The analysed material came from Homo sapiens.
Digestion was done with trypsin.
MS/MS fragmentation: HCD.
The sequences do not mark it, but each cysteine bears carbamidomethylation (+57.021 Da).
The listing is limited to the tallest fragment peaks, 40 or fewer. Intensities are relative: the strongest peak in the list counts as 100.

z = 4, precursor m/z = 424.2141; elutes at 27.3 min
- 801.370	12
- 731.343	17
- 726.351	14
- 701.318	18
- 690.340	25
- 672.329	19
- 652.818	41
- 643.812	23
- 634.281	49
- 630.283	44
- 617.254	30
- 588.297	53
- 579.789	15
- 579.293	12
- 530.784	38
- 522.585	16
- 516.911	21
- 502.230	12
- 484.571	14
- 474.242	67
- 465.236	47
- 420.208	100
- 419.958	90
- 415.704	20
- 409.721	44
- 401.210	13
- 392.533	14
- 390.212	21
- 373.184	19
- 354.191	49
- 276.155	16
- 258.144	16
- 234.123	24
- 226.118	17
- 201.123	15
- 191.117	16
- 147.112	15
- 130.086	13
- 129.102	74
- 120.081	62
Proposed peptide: KNFEDLEKEREEK - high, 99%
Mods: none
Elemental formula: C72H116N20O27
Error: -2.7 ppm
Protein match: Nexilin (NEXN, Q0ZGT2)
Location: 187-199
Organism: Homo sapiens
Precursor neutral mass: 1692.827 Da
Stretches of unproven order: E9-E11
Fragment assignments:
m/z 420.208: prec-NH3++++ 13C
m/z 419.958: prec-NH3++++
m/z 129.102: y(1)-H2O+
m/z 474.242: y(7)++
m/z 120.081: immonium F
m/z 588.297: y(9)++
m/z 354.191: y(8)+++
m/z 634.281: b(5)+
m/z 465.236: y(7)-H2O++
m/z 409.721: y(6)++
m/z 652.818: y(10)++
m/z 530.784: y(8)++
m/z 617.254: b(5)-NH3+
m/z 690.340: y(5)+
m/z 643.812: y(10)-H2O++
m/z 390.212: b(3)+
m/z 373.184: b(3)-NH3+
m/z 672.329: y(5)-H2O+
m/z 226.118: b(2)-NH3+
m/z 522.585: y(12)+++
m/z 258.144: y(2)-H2O+
m/z 276.155: y(2)+
m/z 579.789: y(9)-NH3++
m/z 147.112: y(1)+
m/z 726.351: y(11)++
m/z 392.533: y(9)+++
m/z 484.571: y(11)+++
m/z 130.086: y(1)-NH3+
m/z 401.210: y(6)-NH3++
m/z 502.230: b(4)-NH3+
m/z 579.293: y(9)-H2O++